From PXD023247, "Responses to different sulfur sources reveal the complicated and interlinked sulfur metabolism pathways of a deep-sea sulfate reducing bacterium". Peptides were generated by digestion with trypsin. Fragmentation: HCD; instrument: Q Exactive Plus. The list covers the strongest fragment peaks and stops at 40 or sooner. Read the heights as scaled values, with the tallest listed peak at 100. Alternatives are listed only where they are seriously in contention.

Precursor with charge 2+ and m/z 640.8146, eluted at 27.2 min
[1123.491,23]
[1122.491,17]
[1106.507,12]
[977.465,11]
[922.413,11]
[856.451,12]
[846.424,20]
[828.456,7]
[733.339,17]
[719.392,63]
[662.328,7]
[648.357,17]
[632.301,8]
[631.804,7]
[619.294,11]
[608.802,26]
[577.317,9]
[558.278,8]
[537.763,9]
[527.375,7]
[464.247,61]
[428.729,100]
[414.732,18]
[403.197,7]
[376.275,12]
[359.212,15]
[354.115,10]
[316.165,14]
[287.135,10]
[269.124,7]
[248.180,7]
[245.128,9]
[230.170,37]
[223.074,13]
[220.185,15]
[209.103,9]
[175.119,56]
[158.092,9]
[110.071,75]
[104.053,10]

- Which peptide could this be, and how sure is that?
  {"[TMT6plex]-EMENLMER": "high, 99%"}

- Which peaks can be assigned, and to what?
  175.12: y1
230.17: tag ion
846.42: b5
733.34: b4
359.21: b1
1106.51: b7
977.47: b6
922.41: y7
619.29: b3
104.05: M immonium
287.14: y2-NH3
158.09: y1-NH3
632.30: precursor-NH3(2+)
631.80: precursor-H2O(2+)
662.33: y5

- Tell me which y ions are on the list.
  y1, y5 and y7.

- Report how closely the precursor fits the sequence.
  The theoretical value, m/z 640.8125, yields a relative error of +3.4 ppm.

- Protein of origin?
  GAF domain-containing protein (DQK91_03645, A0A6P1ZNC3), residues 416 to 423.